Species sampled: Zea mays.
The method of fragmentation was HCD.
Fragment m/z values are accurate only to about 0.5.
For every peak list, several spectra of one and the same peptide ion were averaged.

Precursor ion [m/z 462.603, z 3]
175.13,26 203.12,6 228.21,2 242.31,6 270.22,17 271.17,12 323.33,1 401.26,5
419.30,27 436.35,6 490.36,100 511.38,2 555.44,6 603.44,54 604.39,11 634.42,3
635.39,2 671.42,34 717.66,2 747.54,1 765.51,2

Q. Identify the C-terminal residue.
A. Arginine, written R.

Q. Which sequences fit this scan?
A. RIPSTDLLAMLR
How sure: very strong
Not ruled out: n/a

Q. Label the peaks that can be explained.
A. 490.36 is y4, 603.44 is y5, 419.30 is y3, 175.13 is y1, 270.22 is b2, 604.39 is y5 isotope, 555.44 is b5, 242.31 is a2, 436.35 is b4-H2O, 401.26 is y3-H2O, 765.51 is b7-H2O

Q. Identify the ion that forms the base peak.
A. Ion y4 is the peak at m/z 490.36: the last 4 residues (AMLR), charge 1+.

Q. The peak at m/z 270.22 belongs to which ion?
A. m/z 270.22 is b2: the first 2 residues (RI), charge 1+.

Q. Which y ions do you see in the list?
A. y1, y3, y4 and y5.